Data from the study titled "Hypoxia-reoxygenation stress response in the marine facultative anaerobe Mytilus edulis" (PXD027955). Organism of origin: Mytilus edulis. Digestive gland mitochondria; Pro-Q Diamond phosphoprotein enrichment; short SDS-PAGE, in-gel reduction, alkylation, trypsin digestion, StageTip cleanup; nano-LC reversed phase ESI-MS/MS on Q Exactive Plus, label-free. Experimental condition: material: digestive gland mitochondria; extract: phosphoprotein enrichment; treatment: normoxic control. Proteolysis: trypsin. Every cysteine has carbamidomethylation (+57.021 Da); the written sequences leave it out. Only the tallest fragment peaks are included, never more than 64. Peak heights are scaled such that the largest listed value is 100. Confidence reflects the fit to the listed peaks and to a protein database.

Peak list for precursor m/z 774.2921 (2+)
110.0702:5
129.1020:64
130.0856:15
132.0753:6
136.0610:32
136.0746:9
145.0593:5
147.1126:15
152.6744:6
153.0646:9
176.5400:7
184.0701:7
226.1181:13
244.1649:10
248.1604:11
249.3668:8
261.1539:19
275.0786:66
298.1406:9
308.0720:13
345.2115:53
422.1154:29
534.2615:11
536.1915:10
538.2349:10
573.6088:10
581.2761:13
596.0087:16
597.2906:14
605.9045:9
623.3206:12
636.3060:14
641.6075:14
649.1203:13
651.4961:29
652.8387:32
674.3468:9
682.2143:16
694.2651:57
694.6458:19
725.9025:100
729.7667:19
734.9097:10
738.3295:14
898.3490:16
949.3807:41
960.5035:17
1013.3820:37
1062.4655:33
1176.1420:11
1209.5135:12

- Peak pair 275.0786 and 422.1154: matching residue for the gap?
  A gap of 147.0368 fits methionine (M) with oxidation, residue mass 147.0354.

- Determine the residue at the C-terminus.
  K, lysine.

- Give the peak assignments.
  147.1126 [y1], 261.1539 [y2], 534.2615 [y4], 738.3295 [y6], 898.3490 [y7], 1013.3820 [y8], 275.0786 [b2], 422.1154 [b3], 129.1020 [y1-H2O], 130.0856 [y1-NH3], 949.3807 [y8-CH4SO], 1062.4655 [y9-CH4SO]

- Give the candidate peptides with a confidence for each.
  NCM(ox)LDCGM(ox)CLNK (0.99)